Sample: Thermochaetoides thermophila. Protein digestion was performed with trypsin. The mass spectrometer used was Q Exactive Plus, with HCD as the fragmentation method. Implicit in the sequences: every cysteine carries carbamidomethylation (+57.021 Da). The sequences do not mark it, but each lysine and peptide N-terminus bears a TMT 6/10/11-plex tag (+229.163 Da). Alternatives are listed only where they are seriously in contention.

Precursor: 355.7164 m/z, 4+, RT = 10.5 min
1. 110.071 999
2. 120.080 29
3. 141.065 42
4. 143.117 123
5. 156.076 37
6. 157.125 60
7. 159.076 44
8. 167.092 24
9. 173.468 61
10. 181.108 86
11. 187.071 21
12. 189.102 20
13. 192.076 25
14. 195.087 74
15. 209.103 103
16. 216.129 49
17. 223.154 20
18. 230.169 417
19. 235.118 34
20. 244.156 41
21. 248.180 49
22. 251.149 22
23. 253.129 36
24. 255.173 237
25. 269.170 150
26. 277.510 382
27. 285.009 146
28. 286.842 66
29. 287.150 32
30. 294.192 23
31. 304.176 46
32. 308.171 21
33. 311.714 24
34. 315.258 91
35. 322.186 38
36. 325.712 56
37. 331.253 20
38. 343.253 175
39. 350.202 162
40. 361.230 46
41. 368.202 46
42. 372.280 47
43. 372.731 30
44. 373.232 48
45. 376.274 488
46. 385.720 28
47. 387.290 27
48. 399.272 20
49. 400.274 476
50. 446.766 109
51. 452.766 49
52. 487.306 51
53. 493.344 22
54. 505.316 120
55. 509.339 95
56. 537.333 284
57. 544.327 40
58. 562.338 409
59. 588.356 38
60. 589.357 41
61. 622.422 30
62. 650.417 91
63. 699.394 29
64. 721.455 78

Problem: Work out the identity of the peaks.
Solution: y1 376.274, y2 505.316, y3 562.338, y4 699.394, y4 2+ 350.202, y5 2+ 385.720, b1 343.253, b2 400.274, b3 537.333, b3 2+ 269.170, b4 650.417, b4 2+ 325.712, b5 721.455, b5 2+ 361.230, b6 3+ 286.842, y2-H2O 487.306, y2-H2O 2+ 244.156, y3-H2O 544.327, a1 315.258, a2 372.280, a3 509.339, a4 622.422, GE-CO internal 159.076, GH-CO internal 167.092, AH-CO internal 181.108, GE internal 187.071, GH internal 195.087, AH internal 209.103, HL-CO internal 223.154, HL internal 251.149, GHL internal 308.171, HLA internal 322.186, immonium H 110.071, tag ion 230.169

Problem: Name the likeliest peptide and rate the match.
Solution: LGHLAHGEK [confident]

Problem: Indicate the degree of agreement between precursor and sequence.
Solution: The m/z calculates to 355.7173, so the error is -2.4 ppm.